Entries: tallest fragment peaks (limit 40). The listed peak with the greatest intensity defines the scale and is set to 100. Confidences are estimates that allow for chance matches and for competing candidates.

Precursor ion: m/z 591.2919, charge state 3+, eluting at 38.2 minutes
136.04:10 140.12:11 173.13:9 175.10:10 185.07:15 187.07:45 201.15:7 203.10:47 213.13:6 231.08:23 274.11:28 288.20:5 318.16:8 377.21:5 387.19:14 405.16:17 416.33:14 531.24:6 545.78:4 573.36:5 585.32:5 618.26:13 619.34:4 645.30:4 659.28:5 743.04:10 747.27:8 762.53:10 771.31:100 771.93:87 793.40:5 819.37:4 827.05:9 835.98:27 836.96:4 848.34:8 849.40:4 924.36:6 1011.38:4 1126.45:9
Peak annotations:
175.10  y1
416.33  y3
531.24  y4
618.26  y5
747.27  y6
848.34  y7
1011.38  y8
743.04  y12++
771.31  y13++
835.98  y14++
231.08  b2
288.20  b3
173.13  b4++
924.36  b8
762.53  y13-H2O++
827.05  y14-H2O++
213.13  b2-H2O
203.10  a2
585.32  precursor-H2O+++
136.04  imm Y
619.34  y5 iso1
849.40  y7 iso1
Hits:
* TEGGFRLYTESDLQR (high, 99%)
Modifications: none; Chemical formula: C76H118N22O27; Monoisotopic mass: 1770.8537 Da; Bonds covered: 11 of 14

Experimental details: Cleaved with trypsin. Which instrument and fragmentation? Orbitrap Fusion and HCD. Fragment masses are of low resolution, good to about 0.5 m/z.